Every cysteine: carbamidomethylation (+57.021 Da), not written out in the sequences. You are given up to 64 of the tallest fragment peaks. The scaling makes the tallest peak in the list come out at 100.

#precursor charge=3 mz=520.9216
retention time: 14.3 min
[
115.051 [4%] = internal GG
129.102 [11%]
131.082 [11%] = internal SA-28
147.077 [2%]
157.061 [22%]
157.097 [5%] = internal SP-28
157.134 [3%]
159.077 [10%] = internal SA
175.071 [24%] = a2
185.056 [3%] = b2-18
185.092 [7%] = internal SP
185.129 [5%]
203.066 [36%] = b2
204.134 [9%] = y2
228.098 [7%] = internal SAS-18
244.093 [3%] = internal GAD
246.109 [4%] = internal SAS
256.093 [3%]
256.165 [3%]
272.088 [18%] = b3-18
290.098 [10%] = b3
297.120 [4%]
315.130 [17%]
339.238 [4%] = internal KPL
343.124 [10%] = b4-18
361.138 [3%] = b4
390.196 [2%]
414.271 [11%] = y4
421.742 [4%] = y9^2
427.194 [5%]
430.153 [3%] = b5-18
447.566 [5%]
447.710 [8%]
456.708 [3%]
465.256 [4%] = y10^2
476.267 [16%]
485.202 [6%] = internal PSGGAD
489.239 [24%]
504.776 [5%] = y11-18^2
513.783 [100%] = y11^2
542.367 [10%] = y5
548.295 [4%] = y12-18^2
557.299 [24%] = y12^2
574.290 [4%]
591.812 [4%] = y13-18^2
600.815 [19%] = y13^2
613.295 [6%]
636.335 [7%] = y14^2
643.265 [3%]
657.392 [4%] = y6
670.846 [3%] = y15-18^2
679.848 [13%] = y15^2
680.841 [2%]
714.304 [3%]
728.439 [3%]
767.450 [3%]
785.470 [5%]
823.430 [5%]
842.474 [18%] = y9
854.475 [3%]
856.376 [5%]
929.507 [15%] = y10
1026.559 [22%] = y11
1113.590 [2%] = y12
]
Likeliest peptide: SDSASSPSGGADKPLKG [99%]
Molecular formula: C63H105N19O27; Precursor mass error: +0.2 ppm; Backbone bonds with an ion: 11 of 16; Neutral mass: 1559.743 Da; Residues the ladder does not order: S1-D2, G9-A11, P14-L15, K16-G17

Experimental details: Note that fragmentation was by HCD. The peptides are synthetic standards.